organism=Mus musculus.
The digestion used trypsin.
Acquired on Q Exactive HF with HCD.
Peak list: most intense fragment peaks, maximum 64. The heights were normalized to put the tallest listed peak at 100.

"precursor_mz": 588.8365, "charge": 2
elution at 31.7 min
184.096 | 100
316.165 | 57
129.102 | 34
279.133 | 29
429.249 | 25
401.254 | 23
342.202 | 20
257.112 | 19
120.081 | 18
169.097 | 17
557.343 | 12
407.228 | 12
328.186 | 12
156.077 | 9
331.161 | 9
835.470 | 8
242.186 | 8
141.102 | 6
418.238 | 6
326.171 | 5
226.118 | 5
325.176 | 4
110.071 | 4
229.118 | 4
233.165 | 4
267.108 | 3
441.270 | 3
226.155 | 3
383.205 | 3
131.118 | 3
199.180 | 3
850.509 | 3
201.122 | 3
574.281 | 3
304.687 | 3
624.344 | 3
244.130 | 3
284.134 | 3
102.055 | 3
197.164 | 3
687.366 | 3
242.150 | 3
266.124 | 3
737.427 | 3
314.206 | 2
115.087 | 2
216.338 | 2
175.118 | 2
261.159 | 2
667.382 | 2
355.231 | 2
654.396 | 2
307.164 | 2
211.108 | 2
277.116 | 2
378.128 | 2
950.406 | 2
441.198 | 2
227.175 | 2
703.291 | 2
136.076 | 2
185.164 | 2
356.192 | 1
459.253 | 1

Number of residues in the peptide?
It has 9 residues.

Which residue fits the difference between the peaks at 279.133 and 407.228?
The step is 128.095; lysine (K) has residue mass 128.095 and matches it.

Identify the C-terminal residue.
Y, that is, tyrosine.

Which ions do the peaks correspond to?
279.133 is y2, 407.228 is y3, 667.382 is y5, 835.470 is y7, 418.238 is y7++, 342.202 is b2, 325.176 is b2-NH3, 314.206 is a2, 120.081 is Imm-F, 136.076 is Imm-Y

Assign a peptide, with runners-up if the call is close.
LK[+100.0160]PAFIKPY (confidence 0.90)

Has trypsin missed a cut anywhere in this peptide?
Missed cleavages: none.